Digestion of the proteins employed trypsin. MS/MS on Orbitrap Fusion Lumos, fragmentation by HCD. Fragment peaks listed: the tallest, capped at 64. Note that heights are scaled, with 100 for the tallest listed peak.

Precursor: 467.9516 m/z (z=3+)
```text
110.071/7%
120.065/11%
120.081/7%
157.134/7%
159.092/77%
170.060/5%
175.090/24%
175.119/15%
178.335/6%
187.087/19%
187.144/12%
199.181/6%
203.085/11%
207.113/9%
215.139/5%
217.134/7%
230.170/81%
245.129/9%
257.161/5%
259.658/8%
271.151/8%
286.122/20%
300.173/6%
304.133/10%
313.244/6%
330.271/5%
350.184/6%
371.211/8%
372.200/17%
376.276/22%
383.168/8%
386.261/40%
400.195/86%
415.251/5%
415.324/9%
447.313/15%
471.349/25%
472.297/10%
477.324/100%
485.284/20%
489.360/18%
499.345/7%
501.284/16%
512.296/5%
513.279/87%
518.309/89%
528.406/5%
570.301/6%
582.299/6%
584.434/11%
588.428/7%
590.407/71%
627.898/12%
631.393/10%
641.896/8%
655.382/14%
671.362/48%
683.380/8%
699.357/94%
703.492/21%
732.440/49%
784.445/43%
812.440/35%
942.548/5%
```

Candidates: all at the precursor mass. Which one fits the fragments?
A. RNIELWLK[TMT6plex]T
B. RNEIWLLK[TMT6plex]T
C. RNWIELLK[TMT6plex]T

Option B.

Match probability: 99%
Annotated peaks: 120.065 y1, 159.092 imm. W, 230.170 intact tag, 271.151 b2, 300.173 internal IW, 350.184 b5²⁺, 372.200 a3, 383.168 b3-NH3, 400.195 b3, 471.349 internal LK[TMT6plex], 477.324 y2, 485.284 a4, 513.279 b4, 584.434 internal LLK[TMT6plex], 590.407 y3, 641.896 b8²⁺, 671.362 a5, 699.357 b5, 703.492 y4, 784.445 a6, 812.440 b6